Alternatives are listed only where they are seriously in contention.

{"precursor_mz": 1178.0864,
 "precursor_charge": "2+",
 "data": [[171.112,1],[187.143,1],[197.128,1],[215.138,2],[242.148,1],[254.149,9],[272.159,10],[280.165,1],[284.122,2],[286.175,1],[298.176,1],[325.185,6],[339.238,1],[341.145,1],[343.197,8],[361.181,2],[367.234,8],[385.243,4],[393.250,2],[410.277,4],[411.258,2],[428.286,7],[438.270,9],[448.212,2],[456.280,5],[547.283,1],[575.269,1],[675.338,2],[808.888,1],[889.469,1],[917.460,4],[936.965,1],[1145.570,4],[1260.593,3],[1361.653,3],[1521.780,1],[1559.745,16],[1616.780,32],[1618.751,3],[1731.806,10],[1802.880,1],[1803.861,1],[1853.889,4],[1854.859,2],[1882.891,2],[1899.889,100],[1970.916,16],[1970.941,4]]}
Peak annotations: [(171.112, "b2"), (187.143, "int LT-CO"), (197.128, "int LT-H2O"), (215.138, "int LT"), (242.148, "int LQ"), (254.149, "b3-H2O"), (272.159, "b3"), (284.122, "int PAD"), (286.175, "int TLA"), (341.145, "int PADG"), (361.181, "y3"), (367.234, "b4-H2O"), (385.243, "b4"), (428.286, "a5"), (438.270, "b5-H2O"), (448.212, "y4"), (456.280, "b5"), (547.283, "y5"), (675.338, "y6"), (808.888, "y15^2"), (917.460, "y8"), (1145.570, "y10"), (1260.593, "y11"), (1361.653, "y12"), (1559.745, "y14"), (1616.780, "y15"), (1731.806, "y16"), (1899.889, "y18"), (1970.941, "y19")]
Best candidate: GLTLAPADGPTTDEVT(fo)LQVSGER (0.80)
Precursor neutral mass: 2354.158 Da

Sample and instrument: Species sampled: Homo sapiens. Conditions of this sample: strain: LS174T; material: colon epithelial cell line. Digested with trypsin. Measured on Q Exactive. These are deconvoluted peaks, so an ion of higher charge, the precursor included, can appear at its 1+ m/z.